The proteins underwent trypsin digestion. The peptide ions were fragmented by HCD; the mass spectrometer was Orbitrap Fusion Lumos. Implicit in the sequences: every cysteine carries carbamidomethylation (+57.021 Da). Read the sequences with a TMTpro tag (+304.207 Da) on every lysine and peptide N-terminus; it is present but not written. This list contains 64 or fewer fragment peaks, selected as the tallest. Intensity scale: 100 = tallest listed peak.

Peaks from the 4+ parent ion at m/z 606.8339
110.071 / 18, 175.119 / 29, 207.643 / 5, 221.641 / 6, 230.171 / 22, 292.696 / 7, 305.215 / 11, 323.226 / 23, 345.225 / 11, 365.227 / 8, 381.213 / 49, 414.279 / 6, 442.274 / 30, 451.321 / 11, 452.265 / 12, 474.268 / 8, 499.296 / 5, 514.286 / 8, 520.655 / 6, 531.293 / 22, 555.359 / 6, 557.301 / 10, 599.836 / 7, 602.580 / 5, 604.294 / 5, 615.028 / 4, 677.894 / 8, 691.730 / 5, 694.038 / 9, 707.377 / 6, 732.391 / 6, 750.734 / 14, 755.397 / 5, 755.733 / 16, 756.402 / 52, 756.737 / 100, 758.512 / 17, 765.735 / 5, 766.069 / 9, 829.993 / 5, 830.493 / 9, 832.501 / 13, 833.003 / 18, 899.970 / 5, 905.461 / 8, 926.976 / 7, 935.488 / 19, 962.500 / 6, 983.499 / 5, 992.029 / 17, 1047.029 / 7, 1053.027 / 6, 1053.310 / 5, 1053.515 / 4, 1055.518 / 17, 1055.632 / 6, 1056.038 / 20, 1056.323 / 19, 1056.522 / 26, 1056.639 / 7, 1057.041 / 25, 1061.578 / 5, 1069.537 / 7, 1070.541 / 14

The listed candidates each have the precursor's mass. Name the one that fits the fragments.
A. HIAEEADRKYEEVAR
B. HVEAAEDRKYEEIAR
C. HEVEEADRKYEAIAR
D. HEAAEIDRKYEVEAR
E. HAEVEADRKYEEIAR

Chosen: A (HIAEEADRKYEEVAR). Number of matched b and y ions: 16 for A, 6 for B, 5 for C, 11 for D and 6 for E.

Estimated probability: 0.99
Fragment annotation: 175.119 -> y1, 345.225 -> y3, 474.268 -> y4, 677.894 -> y8²⁺, 452.265 -> y8³⁺, 514.286 -> y10³⁺, 557.301 -> y11³⁺, 899.970 -> y12²⁺, 935.488 -> y13²⁺, 992.029 -> y14²⁺, 442.274 -> b1, 221.641 -> b1²⁺, 555.359 -> b2, 1070.541 -> b7, 694.038 -> b12³⁺, 750.734 -> b14³⁺, 926.976 -> y13-NH3²⁺, 414.279 -> a1, 602.580 -> precursor-NH3⁴⁺, 110.071 -> immonium H, 305.215 -> tag ion